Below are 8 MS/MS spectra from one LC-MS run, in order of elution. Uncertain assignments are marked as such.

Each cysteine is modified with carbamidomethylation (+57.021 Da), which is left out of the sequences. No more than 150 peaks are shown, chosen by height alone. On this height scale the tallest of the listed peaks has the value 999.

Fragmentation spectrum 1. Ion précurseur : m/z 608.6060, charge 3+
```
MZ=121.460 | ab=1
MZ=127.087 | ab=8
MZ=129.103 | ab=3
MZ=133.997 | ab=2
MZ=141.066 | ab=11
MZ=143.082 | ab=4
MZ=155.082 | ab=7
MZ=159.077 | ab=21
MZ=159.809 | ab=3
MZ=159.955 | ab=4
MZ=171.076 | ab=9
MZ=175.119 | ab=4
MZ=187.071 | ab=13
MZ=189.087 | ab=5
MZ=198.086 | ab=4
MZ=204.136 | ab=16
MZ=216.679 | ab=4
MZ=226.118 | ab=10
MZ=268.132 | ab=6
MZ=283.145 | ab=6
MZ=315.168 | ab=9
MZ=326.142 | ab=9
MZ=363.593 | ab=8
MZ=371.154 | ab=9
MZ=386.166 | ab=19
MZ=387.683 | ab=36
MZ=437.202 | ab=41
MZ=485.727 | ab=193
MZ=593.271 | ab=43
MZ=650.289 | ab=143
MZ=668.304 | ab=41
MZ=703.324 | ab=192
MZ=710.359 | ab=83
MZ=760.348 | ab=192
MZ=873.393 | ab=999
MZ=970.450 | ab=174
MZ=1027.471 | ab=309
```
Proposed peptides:
- GEP[+15.9949]GSAGPQGPP[+15.9949]GPSGEEGK 35%
Annotated peaks:
mz,ion
127.09,internal GP-28
129.10,y1-18
143.08,internal P[+15.9949]G-28
155.08,internal GP
159.08,a2
171.08,internal P[+15.9949]G
187.07,b2
204.14,y2
226.12,internal PQ
268.13,internal GPP[+15.9949]
315.17,y3-18
371.15,internal PSGE
386.17,internal P[+15.9949]GSAG
437.20,y9(2+)
485.73,y10(2+)
703.32,y7
760.35,y8
873.39,y9
970.45,y10
1027.47,y11

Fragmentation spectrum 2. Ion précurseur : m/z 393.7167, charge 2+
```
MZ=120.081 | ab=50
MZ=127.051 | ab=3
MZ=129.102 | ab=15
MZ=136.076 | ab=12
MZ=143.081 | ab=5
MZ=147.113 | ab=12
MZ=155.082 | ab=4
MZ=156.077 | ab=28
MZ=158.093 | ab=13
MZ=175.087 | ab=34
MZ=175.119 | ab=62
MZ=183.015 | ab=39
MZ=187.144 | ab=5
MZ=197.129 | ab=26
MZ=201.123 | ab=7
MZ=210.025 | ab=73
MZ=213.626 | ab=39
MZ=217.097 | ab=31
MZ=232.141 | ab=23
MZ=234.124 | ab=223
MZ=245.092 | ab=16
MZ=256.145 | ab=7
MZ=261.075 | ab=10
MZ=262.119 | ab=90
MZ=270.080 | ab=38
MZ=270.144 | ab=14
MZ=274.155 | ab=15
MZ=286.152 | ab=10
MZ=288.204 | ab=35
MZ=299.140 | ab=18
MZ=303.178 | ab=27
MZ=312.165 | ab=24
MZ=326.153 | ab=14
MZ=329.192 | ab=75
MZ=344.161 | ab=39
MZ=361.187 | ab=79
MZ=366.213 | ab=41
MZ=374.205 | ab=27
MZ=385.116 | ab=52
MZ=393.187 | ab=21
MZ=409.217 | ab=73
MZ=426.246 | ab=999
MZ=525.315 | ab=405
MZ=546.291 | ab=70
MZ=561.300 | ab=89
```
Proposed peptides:
- NFVPPGR 99%
Error: +0.5 ppm | Bond coverage: 5 of 6 | Source protein: Chymase (CMA1, P23946) | Order not shown by the fragments: N1-F2
Annotated peaks:
mz,ion
120.08,immonium F
155.08,internal PG
158.09,y1-17
175.12,y1
197.13,internal VP
213.63,y4(2+)
232.14,y2
234.12,a2
245.09,b2-17
262.12,b2
312.17,y3-17
329.19,y3
344.16,b3-17
361.19,b3
409.22,y4-17
426.25,y4
525.32,y5

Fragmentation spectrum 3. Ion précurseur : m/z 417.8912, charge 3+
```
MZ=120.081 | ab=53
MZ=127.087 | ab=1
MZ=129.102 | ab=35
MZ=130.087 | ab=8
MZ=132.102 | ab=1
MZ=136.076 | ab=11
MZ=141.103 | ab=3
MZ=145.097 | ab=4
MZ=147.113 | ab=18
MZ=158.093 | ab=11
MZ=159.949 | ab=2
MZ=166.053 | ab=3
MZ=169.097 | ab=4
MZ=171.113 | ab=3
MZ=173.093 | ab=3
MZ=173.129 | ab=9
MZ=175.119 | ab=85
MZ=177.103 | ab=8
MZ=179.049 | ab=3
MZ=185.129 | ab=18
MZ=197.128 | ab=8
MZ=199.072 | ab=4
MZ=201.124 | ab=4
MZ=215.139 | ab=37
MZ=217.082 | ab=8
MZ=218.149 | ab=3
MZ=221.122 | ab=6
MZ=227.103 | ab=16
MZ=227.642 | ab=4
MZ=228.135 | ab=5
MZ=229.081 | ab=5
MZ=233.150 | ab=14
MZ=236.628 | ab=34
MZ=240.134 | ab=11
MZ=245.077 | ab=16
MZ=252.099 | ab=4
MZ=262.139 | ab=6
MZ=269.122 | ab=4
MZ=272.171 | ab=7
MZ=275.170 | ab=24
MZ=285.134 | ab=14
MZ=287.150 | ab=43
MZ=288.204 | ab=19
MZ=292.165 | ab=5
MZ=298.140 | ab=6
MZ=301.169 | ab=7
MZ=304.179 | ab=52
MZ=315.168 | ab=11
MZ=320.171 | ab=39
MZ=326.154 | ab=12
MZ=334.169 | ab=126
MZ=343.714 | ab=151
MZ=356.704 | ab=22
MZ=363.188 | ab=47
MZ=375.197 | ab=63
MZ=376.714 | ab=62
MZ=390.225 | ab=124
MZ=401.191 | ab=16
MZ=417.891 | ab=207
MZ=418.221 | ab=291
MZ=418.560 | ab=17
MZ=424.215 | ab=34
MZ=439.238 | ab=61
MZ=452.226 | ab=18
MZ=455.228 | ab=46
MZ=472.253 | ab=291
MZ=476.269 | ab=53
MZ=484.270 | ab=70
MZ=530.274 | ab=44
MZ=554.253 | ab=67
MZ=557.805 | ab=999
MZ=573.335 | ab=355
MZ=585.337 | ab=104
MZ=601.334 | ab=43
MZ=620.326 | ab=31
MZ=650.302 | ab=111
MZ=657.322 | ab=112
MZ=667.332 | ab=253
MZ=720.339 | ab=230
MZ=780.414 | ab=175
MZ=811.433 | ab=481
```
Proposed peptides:
- HFRPELPAER 99%
Error: -0.2 ppm | Bond coverage: 7 of 9 | Source protein: Amine oxidase [flavin-containing] A (MAOA, P21397) | Order not shown by the fragments: P4-E5, A8-E9
Annotated peaks:
mz,ion
120.08,immonium F
141.10,internal PA-28
158.09,y1-17
169.10,internal PA
175.12,y1
221.12,b3(2+)
227.10,internal PE
236.63,y4(2+)
285.13,b2
298.14,internal PAE
304.18,internal FR
334.17,b5(2+)
375.20,y3
417.89,parent(3+)
439.24,b7(2+)
455.23,y4-17
472.25,y4
484.27,y8(2+)
530.27,b9-18(2+)
557.81,y9(2+)
585.34,y5
650.30,b5-17
667.33,b5
780.41,b6
811.43,y7

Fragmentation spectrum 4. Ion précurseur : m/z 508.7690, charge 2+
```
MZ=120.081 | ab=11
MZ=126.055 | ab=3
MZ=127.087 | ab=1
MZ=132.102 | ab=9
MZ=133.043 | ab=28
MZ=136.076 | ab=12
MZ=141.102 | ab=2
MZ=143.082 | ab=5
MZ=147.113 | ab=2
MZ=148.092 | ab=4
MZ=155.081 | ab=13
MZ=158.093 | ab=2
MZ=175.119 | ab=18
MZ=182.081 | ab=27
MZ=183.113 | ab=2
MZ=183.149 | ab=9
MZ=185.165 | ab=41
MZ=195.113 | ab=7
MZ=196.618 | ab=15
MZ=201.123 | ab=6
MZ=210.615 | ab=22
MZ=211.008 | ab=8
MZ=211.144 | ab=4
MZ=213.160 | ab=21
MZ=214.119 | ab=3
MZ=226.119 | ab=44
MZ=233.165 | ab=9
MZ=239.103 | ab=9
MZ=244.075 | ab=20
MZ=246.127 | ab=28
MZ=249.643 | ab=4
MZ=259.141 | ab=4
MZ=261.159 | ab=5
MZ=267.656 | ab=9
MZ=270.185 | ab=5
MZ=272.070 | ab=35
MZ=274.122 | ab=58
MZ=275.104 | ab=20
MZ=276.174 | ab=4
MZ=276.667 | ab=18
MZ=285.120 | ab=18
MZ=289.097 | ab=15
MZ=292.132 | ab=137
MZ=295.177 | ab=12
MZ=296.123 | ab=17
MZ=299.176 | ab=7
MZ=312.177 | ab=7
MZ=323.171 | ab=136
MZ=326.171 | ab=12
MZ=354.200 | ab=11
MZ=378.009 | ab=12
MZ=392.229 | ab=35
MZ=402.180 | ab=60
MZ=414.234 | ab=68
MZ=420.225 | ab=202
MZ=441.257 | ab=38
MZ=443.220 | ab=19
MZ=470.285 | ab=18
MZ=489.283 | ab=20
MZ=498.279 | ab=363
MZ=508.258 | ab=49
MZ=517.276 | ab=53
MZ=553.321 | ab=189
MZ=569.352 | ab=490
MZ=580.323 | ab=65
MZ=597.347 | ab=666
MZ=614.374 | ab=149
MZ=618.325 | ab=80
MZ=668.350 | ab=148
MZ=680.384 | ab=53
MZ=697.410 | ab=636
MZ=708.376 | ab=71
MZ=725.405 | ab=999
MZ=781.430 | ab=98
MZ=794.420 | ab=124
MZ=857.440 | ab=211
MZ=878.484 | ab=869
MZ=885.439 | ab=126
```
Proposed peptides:
- RLGNGVQCL 99%
Error: +0.1 ppm | Bond coverage: 5 of 8 | Source protein: Neutrophil elastase (ELANE, P08246) | Order not shown by the fragments: R1-N4
Annotated peaks:
mz,ion
132.10,y1
133.04,immonium C(cam)
249.64,b5(2+)
274.12,y2-18
292.13,y2
299.18,b6(2+)
354.20,b7-18(2+)
402.18,y3-18
441.26,b4
443.22,b8(2+)
470.29,a5
498.28,b5
569.35,a6
580.32,b6-17
597.35,b6
697.41,a7
708.38,b7-17
725.41,b7
857.44,a8
885.44,b8

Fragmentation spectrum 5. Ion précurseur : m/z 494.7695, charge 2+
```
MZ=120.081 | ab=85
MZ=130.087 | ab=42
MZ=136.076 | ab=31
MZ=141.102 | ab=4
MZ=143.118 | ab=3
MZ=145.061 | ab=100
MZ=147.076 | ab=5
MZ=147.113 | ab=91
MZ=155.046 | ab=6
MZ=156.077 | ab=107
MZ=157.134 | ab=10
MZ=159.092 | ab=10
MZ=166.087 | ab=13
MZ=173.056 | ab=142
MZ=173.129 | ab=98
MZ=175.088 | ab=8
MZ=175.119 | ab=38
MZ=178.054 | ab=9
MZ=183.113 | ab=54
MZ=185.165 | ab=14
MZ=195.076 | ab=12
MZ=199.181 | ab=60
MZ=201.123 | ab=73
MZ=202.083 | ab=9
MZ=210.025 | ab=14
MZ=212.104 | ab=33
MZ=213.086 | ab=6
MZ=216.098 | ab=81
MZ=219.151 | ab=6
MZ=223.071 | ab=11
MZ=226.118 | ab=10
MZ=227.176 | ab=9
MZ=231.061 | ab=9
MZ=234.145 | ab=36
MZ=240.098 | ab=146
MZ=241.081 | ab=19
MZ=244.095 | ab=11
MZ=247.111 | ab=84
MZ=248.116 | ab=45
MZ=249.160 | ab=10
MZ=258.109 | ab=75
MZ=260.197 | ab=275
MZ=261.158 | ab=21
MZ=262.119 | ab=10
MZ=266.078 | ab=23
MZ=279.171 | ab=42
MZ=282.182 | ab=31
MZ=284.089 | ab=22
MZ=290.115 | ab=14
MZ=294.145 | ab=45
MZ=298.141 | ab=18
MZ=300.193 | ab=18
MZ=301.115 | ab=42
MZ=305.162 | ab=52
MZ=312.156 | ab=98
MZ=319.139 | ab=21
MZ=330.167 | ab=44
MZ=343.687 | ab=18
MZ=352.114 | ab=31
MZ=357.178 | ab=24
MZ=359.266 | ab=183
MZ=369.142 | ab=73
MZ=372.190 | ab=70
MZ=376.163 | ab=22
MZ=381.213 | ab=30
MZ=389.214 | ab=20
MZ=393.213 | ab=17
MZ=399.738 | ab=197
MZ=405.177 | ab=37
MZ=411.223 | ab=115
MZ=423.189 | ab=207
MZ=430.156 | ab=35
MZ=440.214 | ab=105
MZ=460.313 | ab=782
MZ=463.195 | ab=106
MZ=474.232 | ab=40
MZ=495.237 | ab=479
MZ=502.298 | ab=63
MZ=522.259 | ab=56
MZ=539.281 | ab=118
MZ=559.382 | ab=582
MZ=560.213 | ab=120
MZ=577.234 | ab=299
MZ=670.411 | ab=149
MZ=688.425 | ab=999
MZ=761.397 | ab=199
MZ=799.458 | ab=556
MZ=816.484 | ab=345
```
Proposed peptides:
- [+43.0058]-EQEVTVLK 90%
Error: +0.8 ppm | Bond coverage: 7 of 7 | Source protein: Myosin-11 (MYH11, P35749) | Order not shown by the fragments: none
Annotated peaks:
mz,ion
130.09,y1-17
145.06,a1
147.11,y1
173.06,b1
173.13,internal VT-28
183.11,internal VT-18
201.12,internal VT
240.10,internal QE-18
258.11,internal QE
260.20,y2
282.18,internal VTV-18
284.09,b2-17
300.19,internal VTV
301.12,b2
312.16,internal EVT-18
330.17,internal EVT
357.18,internal QEV
359.27,y3
399.74,y7-18(2+)
430.16,b3
460.31,y4
559.38,y5
670.41,y6-18
688.43,y6
799.46,y7-17
816.48,y7

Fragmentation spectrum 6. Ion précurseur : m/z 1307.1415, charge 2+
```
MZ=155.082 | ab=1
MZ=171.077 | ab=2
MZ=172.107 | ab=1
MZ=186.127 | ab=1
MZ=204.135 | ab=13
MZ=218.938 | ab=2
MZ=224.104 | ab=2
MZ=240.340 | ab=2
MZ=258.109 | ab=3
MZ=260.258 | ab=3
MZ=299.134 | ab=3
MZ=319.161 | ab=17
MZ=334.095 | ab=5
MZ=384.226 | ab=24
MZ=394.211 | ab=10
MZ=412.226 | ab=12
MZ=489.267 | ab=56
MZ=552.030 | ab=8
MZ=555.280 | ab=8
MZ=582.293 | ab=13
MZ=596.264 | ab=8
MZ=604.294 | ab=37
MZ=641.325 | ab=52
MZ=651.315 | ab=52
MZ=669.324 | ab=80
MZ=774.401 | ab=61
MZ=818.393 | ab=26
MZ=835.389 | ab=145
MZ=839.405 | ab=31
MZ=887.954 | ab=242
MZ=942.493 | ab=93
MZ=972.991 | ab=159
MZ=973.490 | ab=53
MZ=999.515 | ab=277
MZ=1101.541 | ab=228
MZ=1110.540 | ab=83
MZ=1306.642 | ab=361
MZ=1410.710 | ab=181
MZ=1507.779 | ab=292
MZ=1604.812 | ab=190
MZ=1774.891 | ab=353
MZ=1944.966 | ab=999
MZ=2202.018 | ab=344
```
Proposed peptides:
- GPSGLP[+15.9949]GSP[+15.9949]GPP[+15.9949]GPP[+15.9949]GIQGPAGLDGLDGK 35%
Annotated peaks:
mz,ion
155.08,b2
171.08,internal P[+15.9949]G
204.14,y2
224.10,b3-18
258.11,internal P[+15.9949]GS
299.13,b4
319.16,y3
384.23,a5
394.21,b5-18
412.23,b5
489.27,y5
582.29,b7
604.29,y6
641.33,a8
651.32,b8-18
669.32,b8
774.40,y8
887.95,y19(2+)
942.49,y10
972.99,y21(2+)
973.49,y21(2+)+i
999.52,y11
1101.54,y24(2+)
1110.54,y12-17
1410.71,y15
1507.78,y16
1774.89,y19
1944.97,y21

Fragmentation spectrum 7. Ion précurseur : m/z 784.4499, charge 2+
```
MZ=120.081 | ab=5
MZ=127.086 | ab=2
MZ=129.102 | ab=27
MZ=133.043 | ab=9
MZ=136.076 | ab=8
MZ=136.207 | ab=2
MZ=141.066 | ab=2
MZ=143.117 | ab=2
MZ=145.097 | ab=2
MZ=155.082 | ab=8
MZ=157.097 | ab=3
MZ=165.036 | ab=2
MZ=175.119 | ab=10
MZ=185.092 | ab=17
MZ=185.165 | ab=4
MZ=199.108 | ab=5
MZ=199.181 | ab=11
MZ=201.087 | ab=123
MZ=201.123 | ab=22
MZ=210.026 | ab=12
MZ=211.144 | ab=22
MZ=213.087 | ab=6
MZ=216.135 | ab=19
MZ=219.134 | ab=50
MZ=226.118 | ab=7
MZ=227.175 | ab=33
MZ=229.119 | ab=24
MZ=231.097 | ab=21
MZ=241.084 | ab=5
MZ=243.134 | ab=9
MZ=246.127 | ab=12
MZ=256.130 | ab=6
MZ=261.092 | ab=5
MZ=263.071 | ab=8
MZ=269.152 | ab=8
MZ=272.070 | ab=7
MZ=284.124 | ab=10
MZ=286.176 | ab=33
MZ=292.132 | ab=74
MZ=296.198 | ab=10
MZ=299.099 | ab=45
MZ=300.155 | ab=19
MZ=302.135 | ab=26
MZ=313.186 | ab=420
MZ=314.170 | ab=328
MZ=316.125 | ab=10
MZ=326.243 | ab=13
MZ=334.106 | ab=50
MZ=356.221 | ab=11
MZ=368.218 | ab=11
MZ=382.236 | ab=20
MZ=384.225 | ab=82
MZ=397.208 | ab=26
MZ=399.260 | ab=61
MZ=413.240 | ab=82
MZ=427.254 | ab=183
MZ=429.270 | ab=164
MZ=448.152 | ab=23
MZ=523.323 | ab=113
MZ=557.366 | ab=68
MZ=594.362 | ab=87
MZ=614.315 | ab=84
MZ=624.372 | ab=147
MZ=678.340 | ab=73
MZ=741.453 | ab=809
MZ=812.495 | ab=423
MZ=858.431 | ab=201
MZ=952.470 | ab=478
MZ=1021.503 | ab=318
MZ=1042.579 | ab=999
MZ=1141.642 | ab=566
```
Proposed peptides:
- AELLVTEAPSKPITV 99%
Error: -1.0 ppm | Bond coverage: 9 of 14 | Source protein: Basement membrane-specific heparan sulfate proteoglycan core protein (HSPG2, P98160) | Order not shown by the fragments: A1-E2, T6-E7, P9-S10, P12-I13, T14-V15
Annotated peaks:
mz,ion
157.10,internal PS-28
185.09,internal PS
199.18,internal LL-28
201.09,b2
201.12,y2-18
211.14,internal PI
213.09,internal TE-18
216.14,internal SK
219.13,y2
227.18,internal LL
231.10,internal TE
243.13,internal EL
256.13,internal APS
284.12,internal TEA-18
286.18,a3
302.14,internal TEA
313.19,internal PSK
314.17,b3
326.24,internal LLV
356.22,internal ELL
384.23,internal APSK
399.26,a4
427.25,b4
429.27,y4
523.32,internal PSKPI
557.37,y5
624.37,internal PSKPIT
741.45,y7
812.50,y8
1042.58,y10
1141.64,y11

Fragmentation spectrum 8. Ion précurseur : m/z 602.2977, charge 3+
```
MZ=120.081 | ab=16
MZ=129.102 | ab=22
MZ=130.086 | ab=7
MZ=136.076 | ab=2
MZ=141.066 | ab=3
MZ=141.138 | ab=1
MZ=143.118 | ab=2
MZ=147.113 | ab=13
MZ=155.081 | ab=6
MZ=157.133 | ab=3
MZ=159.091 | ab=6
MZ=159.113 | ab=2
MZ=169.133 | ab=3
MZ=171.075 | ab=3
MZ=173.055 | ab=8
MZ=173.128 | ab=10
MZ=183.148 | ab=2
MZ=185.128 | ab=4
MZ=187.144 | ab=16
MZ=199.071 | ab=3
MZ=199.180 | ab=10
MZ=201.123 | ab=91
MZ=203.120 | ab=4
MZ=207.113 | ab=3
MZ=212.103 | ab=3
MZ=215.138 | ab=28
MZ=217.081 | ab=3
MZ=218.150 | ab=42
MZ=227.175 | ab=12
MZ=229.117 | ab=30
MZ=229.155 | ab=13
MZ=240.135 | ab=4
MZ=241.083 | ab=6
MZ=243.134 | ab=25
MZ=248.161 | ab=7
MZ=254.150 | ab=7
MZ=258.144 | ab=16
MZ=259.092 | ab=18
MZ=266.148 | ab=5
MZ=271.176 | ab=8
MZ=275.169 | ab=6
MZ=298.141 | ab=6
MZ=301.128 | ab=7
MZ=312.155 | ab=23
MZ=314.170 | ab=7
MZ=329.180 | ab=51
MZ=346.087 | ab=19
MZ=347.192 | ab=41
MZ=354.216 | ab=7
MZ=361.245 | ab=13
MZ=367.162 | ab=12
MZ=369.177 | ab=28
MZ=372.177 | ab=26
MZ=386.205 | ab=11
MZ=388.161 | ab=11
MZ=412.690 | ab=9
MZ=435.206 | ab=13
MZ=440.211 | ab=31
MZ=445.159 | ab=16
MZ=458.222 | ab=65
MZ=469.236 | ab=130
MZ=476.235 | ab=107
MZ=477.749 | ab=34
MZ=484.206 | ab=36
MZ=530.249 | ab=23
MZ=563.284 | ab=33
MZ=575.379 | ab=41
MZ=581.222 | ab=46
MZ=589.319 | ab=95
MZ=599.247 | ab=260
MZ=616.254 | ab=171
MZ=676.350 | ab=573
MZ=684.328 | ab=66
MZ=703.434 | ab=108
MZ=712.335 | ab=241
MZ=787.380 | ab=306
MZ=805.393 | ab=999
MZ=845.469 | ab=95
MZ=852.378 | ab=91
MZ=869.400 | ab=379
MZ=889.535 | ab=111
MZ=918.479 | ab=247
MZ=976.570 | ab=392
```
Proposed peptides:
- [+43.0058]-KVDDDLGTIESLEEAK 90%
Error: -1.4 ppm | Bond coverage: 11 of 15 | Source protein: Myosin-10 (MYH10, P35580) | Order not shown by the fragments: K1-V2, L6-T8
Annotated peaks:
mz,ion
129.10,y1-18
130.09,y1-17
147.11,y1
187.14,internal TI-28
199.07,internal ES-18
201.12,y2-17
215.14,internal TI
217.08,internal ES
218.15,y2
229.12,internal DL
241.08,internal EE-18
243.13,internal IE
254.15,b2-17
259.09,internal EE
271.18,b2
329.18,y3-18
346.09,internal DDD
347.19,y3
369.18,b3-17
372.18,internal LEE
386.21,b3
435.21,b8-18(2+)
445.16,internal VDDD
458.22,y4-18
476.24,y4
484.21,b4-17
589.32,y5
616.25,b5
676.35,y6
787.38,y7-18
805.39,y7
869.40,b8-18
918.48,y8

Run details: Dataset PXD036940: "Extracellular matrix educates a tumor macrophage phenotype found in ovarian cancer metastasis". Taxon: Homo sapiens. Decellularized tissue sections; ECM enriched, solubilized in 8 M urea, reduced, alkylated, Lys-C and trypsin digested; label-free nanoUPLC-MS/MS (Orbitrap), Mascot search. Conditions of this sample: clinical group: ovarian cancer metastasis; extract: ECM enrichment, urea solubilization, trypsin digest. Cleaved with trypsin. MS instrument: Q Exactive.